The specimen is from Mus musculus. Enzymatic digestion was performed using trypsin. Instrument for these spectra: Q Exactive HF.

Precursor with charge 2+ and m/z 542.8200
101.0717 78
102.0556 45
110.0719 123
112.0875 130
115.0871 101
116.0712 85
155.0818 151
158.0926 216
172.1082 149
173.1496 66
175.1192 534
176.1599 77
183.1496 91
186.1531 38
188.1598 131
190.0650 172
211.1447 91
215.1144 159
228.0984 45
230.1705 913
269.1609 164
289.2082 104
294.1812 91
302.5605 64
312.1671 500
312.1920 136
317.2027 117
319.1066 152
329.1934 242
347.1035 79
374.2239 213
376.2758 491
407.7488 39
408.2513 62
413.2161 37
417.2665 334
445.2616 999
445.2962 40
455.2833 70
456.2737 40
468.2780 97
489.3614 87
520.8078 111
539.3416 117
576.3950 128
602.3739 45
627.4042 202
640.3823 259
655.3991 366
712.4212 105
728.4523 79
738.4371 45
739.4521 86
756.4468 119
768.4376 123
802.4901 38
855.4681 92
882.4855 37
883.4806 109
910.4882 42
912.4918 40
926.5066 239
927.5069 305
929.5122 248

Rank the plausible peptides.
(tmt)-SGAPLTPGR (prob. 99%)

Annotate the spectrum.
m/z 445.2616: b3
m/z 230.1705: intact tag
m/z 175.1192: y1
m/z 312.1671: y3-NH3
m/z 655.3991: b5
m/z 417.2665: a3
m/z 640.3823: y6
m/z 329.1934: y3
m/z 158.0926: y1-NH3
m/z 374.2239: b2
m/z 627.4042: a5
m/z 215.1144: y2-NH3
m/z 155.0818: internal-PG
m/z 312.1920: internal-PLT
m/z 112.0875: R-NH3 immonium
m/z 768.4376: y8
m/z 756.4468: b6
m/z 317.2027: b1
m/z 289.2082: a1
m/z 294.1812: internal-PLT-H2O
m/z 211.1447: internal-PL
m/z 183.1496: internal-PL-CO
m/z 728.4523: a6
m/z 738.4371: b6-H2O
m/z 413.2161: y4-NH3